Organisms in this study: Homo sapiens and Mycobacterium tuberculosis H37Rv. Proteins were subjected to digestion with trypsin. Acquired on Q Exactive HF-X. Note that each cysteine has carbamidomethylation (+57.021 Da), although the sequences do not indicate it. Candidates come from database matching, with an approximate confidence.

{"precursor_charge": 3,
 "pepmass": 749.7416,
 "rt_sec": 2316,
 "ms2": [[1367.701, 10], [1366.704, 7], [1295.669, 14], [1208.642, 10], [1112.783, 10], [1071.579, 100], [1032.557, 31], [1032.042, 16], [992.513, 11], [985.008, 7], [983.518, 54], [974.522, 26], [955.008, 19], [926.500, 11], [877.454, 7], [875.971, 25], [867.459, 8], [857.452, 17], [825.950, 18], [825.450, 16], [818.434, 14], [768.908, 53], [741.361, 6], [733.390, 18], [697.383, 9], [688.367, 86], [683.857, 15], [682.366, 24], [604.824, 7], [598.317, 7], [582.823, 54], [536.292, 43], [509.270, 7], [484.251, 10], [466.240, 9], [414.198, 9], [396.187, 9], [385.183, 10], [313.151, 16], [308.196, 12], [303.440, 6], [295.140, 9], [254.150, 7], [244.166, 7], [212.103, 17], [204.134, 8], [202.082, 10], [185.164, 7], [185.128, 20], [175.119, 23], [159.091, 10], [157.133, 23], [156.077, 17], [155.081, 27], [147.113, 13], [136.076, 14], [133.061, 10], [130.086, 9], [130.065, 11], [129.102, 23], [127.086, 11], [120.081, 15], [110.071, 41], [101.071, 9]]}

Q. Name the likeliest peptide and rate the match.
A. LAPGGTTIAVASHPGVSNTELVR
Confidence: 0.99

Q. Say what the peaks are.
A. 1071.579 = y10, 688.367 = y21+++, 983.518 = y20++, 768.908 = y15++, 536.292 = y10++, 110.071 = imm H, 155.081 = int. PG, 974.522 = y9, 875.971 = y17++, 157.133 = a2, 175.119 = y1, 185.128 = b2, 955.008 = y19++, 825.950 = y16++ M+1, 733.390 = y14++, 857.452 = b19-H2O++, 212.103 = int. PGG, 825.450 = y16++, 1032.042 = y21++, 313.151 = int. PGGT, 683.857 = y13++, 818.434 = y7, 1295.669 = y12, 926.500 = y18++, 127.086 = int. PG-CO, 1367.701 = y13 M+1, 1208.642 = y11, 202.082 = int. SN, 414.198 = int. PGGTT, 867.459 = y17-NH3++, 598.317 = b7, 604.824 = y11++, 254.150 = int. PGV, 1366.704 = y13